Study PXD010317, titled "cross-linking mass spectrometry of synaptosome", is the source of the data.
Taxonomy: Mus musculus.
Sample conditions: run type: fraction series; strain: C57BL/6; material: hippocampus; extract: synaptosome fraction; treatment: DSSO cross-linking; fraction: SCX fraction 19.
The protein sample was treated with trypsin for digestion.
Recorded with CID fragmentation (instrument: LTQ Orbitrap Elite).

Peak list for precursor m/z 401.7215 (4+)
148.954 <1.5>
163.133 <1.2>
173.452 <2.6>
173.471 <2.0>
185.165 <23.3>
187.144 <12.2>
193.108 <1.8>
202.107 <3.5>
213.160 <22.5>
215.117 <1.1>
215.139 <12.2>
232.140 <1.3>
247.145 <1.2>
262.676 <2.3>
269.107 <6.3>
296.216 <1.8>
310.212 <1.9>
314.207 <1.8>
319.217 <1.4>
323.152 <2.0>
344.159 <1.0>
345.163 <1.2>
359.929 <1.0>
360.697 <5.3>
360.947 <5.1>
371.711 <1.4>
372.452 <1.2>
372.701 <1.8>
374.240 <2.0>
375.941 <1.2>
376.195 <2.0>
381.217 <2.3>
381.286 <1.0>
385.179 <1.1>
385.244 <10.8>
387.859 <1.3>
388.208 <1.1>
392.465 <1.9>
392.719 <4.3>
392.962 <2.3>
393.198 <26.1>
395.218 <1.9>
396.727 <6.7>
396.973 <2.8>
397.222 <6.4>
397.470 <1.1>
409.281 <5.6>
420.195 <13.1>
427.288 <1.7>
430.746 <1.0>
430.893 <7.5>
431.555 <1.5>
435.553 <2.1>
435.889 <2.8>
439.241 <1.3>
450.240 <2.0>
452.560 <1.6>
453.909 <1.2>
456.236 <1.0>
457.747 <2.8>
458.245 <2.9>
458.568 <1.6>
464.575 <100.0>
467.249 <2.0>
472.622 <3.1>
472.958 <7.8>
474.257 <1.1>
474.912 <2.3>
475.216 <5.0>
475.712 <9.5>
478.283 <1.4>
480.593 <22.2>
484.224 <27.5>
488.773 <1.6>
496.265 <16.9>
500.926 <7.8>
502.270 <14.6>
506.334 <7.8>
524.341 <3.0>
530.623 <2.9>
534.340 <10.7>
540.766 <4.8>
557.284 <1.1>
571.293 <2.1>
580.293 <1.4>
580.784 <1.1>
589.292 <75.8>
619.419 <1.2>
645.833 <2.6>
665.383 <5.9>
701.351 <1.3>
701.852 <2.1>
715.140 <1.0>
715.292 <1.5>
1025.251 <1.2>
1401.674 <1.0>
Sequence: VLTLPLQAHHAM(ox)EK (prob. 0.99)
Modified residues: oxidation on M12
Elemental formula: C71H118N20O20S
Calculated mass: 1602.8552 Da
Share of listed intensity explained: 65%
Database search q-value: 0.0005
Protein match: Adiponectin receptor protein 1 (Adipor1, Q91VH1)
Residues: 66-79
Neutral mass: 1602.857 Da
Order taken from the database: A8-K14
Annotation:
420.195,y7 2+
484.224,y8 2+
323.152,y8 3+
540.766,y9 2+
589.292,y10 2+
393.198,y10 3+
645.833,y11 2+
430.893,y11 3+
464.575,y12 3+
502.270,y13 3+
213.160,b2
314.207,b3
427.288,b4
524.341,b5
475.216,y8-H2O 2+
475.712,y8-NH3 2+
580.293,y10-H2O 2+
580.784,y10-NH3 2+
409.281,b4-H2O
506.334,b5-H2O
619.419,b6-H2O
185.165,a2
397.222,prec-H2O 4+
187.144,int(LT-CO)
215.139,int(LT)
397.470,prec-H2O 4+ 13C